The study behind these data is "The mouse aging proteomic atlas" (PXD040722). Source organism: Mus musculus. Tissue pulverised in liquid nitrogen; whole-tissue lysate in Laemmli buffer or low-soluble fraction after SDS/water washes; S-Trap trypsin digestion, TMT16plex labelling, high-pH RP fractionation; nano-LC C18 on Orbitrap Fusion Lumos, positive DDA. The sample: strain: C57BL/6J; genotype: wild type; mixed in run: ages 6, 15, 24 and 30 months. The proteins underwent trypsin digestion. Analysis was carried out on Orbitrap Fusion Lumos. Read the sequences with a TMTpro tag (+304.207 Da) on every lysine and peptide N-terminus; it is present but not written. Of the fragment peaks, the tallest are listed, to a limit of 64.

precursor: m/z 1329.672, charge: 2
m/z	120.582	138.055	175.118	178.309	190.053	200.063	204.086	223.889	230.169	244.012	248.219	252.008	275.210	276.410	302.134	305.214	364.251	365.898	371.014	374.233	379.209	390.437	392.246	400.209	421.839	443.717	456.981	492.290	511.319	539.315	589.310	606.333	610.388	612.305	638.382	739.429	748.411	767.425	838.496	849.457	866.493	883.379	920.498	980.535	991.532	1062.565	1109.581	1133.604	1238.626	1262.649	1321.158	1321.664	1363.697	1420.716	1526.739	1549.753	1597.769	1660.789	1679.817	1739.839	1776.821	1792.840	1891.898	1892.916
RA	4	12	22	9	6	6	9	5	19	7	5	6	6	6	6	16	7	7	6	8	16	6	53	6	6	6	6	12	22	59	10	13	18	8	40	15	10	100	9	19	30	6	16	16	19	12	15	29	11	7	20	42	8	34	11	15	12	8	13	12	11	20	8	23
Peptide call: SFVEVNEEGTEAAAATAANIGFR
Posterior probability: 99%
PTMs: only the fixed ones
Chemical formula: C109[13C]7H181N29[15N]2O40
Bond coverage: 20 of 22
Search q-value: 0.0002
From protein: NK13 (Serpinb6b, O08804)
Protein positions: 322-344
Species: Mus musculus
Observed mass: 2657.329 Da
Order not shown by the fragments: G21-F22
Interpreted peaks:
y1+: 175.118
int. TEA: 302.134
intact tag: 305.214
a1+: 364.251
y3+: 379.209
b1+: 392.246
y4+: 492.290
a2+: 511.319
b2+: 539.315
y5-NH3+: 589.310
y5+: 606.333
a3+: 610.388
b3+: 638.382
a4+: 739.429
y7+: 748.411
b4+: 767.425
a5+: 838.496
y8+: 849.457
b5+: 866.493
y9+: 920.498
b6+: 980.535
y10+: 991.532
y11+: 1062.565
b7+: 1109.581
y12+: 1133.604
b8+: 1238.626
y13+: 1262.649
precursor-NH3++: 1321.158
precursor-NH3++ 13C: 1321.664
y14+: 1363.697
y15+: 1420.716
y16+: 1549.753
y17-H2O+: 1660.789
y18+: 1792.840
y19+: 1891.898
b16-H2O+: 1892.916